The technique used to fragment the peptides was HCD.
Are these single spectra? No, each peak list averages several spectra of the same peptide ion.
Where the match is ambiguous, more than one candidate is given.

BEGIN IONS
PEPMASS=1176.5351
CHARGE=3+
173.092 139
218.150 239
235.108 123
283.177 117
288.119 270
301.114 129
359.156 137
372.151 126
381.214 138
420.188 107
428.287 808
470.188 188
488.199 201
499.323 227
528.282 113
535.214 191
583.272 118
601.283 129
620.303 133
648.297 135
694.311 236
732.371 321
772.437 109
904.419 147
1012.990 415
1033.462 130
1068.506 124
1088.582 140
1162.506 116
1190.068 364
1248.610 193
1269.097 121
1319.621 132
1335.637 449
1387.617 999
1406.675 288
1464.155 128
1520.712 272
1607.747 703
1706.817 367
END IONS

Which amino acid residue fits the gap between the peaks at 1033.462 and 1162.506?
Gap of 129.044 observed, consistent with residue mass 129.043 for glutamate (E).

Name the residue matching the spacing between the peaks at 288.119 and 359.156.
Taking the difference yields 71.037, in agreement with alanine (A), residue mass 71.037.

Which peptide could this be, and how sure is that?
1) TADAELC[Carbamidomethyl]ETGTPEQPGKQNLPGAEEGDGFFYAK | 0.99

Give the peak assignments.
1387.617 -> y13 | 1012.990 -> y19^2 | 1190.068 -> y22^2 | 732.371 -> y6 | 1520.712 -> y28^2 | 288.119 -> b3 | 218.150 -> y2 | 694.311 -> y13^2 | 488.199 -> b5 | 470.188 -> b5-H2O | 904.419 -> y8 | 173.092 -> b2 | 381.214 -> y3 | 359.156 -> b4 | 1319.621 -> y25^2 | 1033.462 -> y9 | 601.283 -> b6 | 1464.155 -> y27^2 | 1068.506 -> y20-NH3^2 | 235.108 -> internal YA | 1269.097 -> y24^2 | 583.272 -> b6-H2O | 283.177 -> internal PGK | 1162.506 -> y10 | 528.282 -> y4

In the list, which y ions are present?
y2, y3, y4, y6, y8, y9, y10, y13, y19, y22, y24, y25, y27 and y28.

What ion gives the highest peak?
Ion: y13. m/z: 1387.617. Corresponds to the last 13 residues (PGAEEGDGFFYAK), charge 1+.

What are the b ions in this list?
b2, b3, b4, b5 and b6.

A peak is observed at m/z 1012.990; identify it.
m/z 1012.990 represents y19^2, namely the last 19 residues (PGKQNLPGAEEGDGFFYAK), charge 2+.